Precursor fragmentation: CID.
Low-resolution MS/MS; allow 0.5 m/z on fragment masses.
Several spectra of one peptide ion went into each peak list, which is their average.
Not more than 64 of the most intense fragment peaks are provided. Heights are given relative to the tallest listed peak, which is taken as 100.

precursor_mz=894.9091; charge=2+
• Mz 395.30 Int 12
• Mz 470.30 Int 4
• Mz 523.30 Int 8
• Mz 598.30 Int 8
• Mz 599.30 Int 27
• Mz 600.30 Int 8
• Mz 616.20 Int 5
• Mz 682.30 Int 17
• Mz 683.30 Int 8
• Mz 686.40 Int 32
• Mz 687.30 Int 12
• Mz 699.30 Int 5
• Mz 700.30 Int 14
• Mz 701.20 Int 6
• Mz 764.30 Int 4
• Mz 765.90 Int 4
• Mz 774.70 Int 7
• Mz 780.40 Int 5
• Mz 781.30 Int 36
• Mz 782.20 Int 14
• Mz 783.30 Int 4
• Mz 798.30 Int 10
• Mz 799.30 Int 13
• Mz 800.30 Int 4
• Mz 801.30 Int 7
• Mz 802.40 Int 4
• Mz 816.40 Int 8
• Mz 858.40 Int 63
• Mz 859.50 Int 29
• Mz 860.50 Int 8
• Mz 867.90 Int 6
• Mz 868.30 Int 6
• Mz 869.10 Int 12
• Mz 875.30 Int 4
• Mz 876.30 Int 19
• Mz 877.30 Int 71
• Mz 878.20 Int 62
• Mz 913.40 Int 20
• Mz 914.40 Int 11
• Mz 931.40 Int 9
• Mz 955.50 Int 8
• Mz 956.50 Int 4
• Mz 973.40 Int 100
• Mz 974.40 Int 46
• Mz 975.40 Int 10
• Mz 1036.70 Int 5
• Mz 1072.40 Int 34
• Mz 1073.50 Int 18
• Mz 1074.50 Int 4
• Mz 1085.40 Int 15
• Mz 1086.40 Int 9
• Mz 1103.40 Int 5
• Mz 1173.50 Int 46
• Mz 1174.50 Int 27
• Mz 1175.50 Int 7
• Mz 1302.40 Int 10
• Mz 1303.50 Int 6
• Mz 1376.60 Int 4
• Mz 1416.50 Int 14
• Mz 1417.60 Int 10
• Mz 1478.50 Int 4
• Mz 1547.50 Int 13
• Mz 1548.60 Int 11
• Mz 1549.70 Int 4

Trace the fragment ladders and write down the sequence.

Since the precursor at m/z 894.9091 has charge 2+, its neutral mass is 1787.804 Da.

y series | from C-terminus | start H2O + H+ (19.018):
y? 395.30: +376.28 = an unassigned stretch
y? 523.30: +128.00 = K/Q
y? 686.40: +163.10 = Y
y? 801.30: +114.90 = D
y? 858.40: +57.10 = G
y? 973.40: +115.00 = D
y? 1072.40: +99.00 = V
y? 1173.50: +101.10 = T
y? 1302.40: +128.90 = E
y? 1416.50: +114.10 = N
y? 1547.50: +131.00 = M
Spacing between the final y ion and MH+: 241.31 = possibly K/Q + L/I

b ions in order from the N-terminus, measured from a proton (1.007):
b? 616.20: +615.19 = an unassigned stretch
b? 816.40: +200.20 = possibly A + E, or C + P, or L/I + S, or T + V
b? 931.40: +115.00 = D
b? 1103.40: +172.00 = possibly A + T, or D + G

The steps fix [gap 241.31]MNETVDGDY(K/Q)[gap 376.28], where a mass stands for residues that they leave open.

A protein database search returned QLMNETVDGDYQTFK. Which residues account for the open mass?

Gap 241.31 -> QL (241.143)
Gap 376.28 -> TFK (376.211)
Its calculated mass is 1787.804 Da, and the precursor gives 1787.804.

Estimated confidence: 99%
Matched peaks: 395.30: y3 | 470.30: b4-NH3 | 523.30: y4 | 598.30: b5-H2O | 599.30: b5-NH3 | 600.30: b5-NH3 M+1 | 616.20: b5 | 686.40: y5 | 687.30: y5 M+1 | 699.30: b6-H2O | 700.30: b6-NH3 | 701.20: b6-NH3 M+1 | 798.30: b7-H2O | 799.30: b7-NH3 | 800.30: b7-NH3 M+1 | 801.30: y6 | 802.40: y6 M+1 | 816.40: b7 | 858.40: y7 | 859.50: y7 M+1 | 913.40: b8-H2O | 931.40: b8 | 955.50: y8-H2O | 973.40: y8 | 974.40: y8 M+1 | 1072.40: y9 | 1073.50: y9 M+1 | 1085.40: b10-H2O | 1103.40: b10 | 1173.50: y10 | 1174.50: y10 M+1 | 1302.40: y11 | 1303.50: y11 M+1 | 1376.60: b12-H2O | 1416.50: y12 | 1417.60: y12 M+1 | 1478.50: b13-NH3 | 1547.50: y13 | 1548.60: y13 M+1